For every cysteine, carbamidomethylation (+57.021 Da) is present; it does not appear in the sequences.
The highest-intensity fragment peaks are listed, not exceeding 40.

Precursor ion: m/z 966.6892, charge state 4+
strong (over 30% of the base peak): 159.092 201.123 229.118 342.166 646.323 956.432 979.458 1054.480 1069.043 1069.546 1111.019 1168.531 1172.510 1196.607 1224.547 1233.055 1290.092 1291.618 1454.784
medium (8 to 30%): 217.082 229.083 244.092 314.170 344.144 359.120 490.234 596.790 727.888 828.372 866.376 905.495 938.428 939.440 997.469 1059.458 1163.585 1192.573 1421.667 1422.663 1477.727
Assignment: [+42.0106]-ADIDNKEQSELDQDLDDVEEVEEEETGEETKLK
Match probability: 90%
Mods: acetylation on the N-terminus
Precursor error: +3.9 ppm
Matched intensity: 41%
Backbone bonds with an ion: 13 of 32
Source protein: Nucleosome assembly protein 1-like 1 (NAP1L1, P55209)
Annotation:
| m/z | ion |
|---|---|
| 905.495 | y8+ |
| 1163.585 | y10+ |
| 1421.667 | y12+ |
| 939.440 | y16++ |
| 1054.480 | y18++ |
| 1111.019 | y19++ |
| 1168.531 | y20++ |
| 1290.092 | y22++ |
| 229.083 | b2+ |
| 342.166 | b3+ |
| 828.372 | b7+ |
| 956.432 | b8+ |
| 1172.510 | b10+ |
| 938.428 | b8-H2O+ |
| 314.170 | a3+ |
| 344.144 | internal DID |
| 359.120 | internal DQD |
| 1422.663 | y12+ iso1 |

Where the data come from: Sample: Homo sapiens. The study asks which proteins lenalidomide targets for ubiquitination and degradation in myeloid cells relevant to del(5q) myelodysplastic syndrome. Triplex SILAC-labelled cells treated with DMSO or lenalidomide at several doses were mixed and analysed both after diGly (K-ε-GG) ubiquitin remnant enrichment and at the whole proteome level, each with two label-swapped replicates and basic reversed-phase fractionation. Sample conditions: extract: whole proteome; method: triplex SILAC (light/medium/heavy), basic reversed-phase fractionation, Q Exactive; silac mix: light DMSO, medium lenalidomide 1 uM, heavy lenalidomide 10 uM; fraction: 02. Protein cleavage by trypsin. Fragment ions were generated by HCD.